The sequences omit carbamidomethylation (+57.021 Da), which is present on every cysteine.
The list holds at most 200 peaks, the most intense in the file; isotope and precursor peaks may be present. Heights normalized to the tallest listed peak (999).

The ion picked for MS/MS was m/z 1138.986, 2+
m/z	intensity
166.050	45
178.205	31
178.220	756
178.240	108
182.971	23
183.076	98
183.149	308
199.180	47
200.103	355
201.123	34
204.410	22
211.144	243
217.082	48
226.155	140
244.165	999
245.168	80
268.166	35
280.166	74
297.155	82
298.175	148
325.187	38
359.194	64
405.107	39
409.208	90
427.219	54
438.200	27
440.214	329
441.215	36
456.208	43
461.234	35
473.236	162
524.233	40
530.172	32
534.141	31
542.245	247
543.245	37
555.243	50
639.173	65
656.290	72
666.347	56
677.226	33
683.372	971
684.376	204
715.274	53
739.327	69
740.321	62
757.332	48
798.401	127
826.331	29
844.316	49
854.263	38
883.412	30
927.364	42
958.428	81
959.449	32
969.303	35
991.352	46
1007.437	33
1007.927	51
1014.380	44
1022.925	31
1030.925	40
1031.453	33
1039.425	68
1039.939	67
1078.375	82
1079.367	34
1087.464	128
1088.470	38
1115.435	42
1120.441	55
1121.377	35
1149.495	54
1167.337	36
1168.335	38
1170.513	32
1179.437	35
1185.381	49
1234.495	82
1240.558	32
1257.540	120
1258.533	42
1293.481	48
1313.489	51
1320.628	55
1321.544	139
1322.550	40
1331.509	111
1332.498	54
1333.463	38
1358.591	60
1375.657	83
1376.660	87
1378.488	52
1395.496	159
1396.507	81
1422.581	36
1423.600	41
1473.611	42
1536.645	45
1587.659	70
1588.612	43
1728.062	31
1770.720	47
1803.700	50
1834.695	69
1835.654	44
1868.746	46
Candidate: AQPLSEDNTSM(+15.99)ECDPINDPK
Estimated probability: 0.99
PTMs: oxidation on M11
Monoisotopic mass: 2275.9573 Da
Bonds covered: 14 of 19
Precursor neutral mass: 2275.957 Da
Fragment annotation: 244.17: y2; 359.19: y3; 473.24: y4; 683.37: y6; 798.40: y7; 958.43: y8; 1087.46: y9; 1234.50: y10; 1321.54: y11; 1422.58: y12; 1536.65: y13; 826.33: y14 2+; 1039.43: y18 2+; 200.10: b2; 297.16: b3; 226.16: y2-H2O; 456.21: y4-NH3; 666.35: y6-NH3; 1170.51: y10-CH4SO; 1257.54: y11-CH4SO; 1358.59: y12-CH4SO; 1587.66: y14-CH4SO; 1007.44: y18-CH4SO 2+; 1030.93: y18-NH3 2+; 183.08: b2-NH3; 280.17: int PLS-H2O; 298.18: int PLS; 325.19: int PIN; 405.11: int ECD; 427.22: int PLSE; 440.21: int DPIN; 542.25: int PLSED; 656.29: int PLSEDN; 245.17: y2 iso1; 441.22: int DPIN iso1; 543.25: int PLSED iso1; 684.38: y6 iso1; 1088.47: y9 iso1; 1258.53: y11-CH4SO iso1; 1322.55: y11 iso1

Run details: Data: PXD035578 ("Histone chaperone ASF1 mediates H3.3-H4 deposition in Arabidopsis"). Sample source (organism): Arabidopsis thaliana. Co-immunoprecipitation of epitope-tagged ASF1 from young inflorescences; urea digestion with Lys-C and trypsin; C18 desalting; 140 min nano-LC gradient on an in-house ReproSil C18 column; Orbitrap Fusion/Lumos MS/MS. Conditions of this sample: strain: Col-0; method: IP-MS, 140 min gradient, Orbitrap. Digestion: trypsin. Peptide fragmentation: HCD.